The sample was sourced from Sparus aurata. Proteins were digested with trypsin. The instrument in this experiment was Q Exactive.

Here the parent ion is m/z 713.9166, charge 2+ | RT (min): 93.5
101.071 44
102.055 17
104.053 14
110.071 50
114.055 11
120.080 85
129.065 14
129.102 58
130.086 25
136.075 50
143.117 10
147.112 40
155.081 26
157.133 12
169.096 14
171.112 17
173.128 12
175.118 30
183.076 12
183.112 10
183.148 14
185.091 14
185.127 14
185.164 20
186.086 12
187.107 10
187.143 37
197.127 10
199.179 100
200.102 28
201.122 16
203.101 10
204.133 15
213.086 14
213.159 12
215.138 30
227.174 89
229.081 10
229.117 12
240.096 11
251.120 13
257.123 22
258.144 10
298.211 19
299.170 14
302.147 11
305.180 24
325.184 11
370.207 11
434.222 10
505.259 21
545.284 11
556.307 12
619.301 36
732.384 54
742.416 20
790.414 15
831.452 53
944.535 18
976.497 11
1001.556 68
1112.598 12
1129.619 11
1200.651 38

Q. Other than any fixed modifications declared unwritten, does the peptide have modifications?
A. No modification to report.

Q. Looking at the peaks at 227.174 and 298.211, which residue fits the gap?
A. The gap equals 71.037 and corresponds to alanine (A), which has a residue mass of 71.037.

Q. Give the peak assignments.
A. {"a2": 199.179, "b2": 227.174, "y10": 1001.556, "y1-18": 129.102, "y7": 732.384, "y8": 831.452, "imm Q": 101.071, "y1": 147.112, "y12": 1200.651, "y6": 619.301, "AQ internal": 200.102, "y1-17": 130.086, "y3": 305.180, "AQG internal": 257.123, "y5": 505.259, "LV-28 internal": 185.164, "b3": 298.211, "y9": 944.535, "GL internal": 171.112, "imm E": 102.055, "y2": 204.133, "LA internal": 185.127, "QGL internal": 299.170, "y11-18^2+": 556.307, "LV internal": 213.159, "y11-17": 1112.598, "LA-28 internal": 157.133, "QG internal": 186.086, "LAQG internal": 370.207, "y11": 1129.619, "GL-28 internal": 143.117, "y2-17": 187.107, "y4": 434.222}

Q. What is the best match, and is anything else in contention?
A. {"LLAQGLVLNAETGK": 0.99}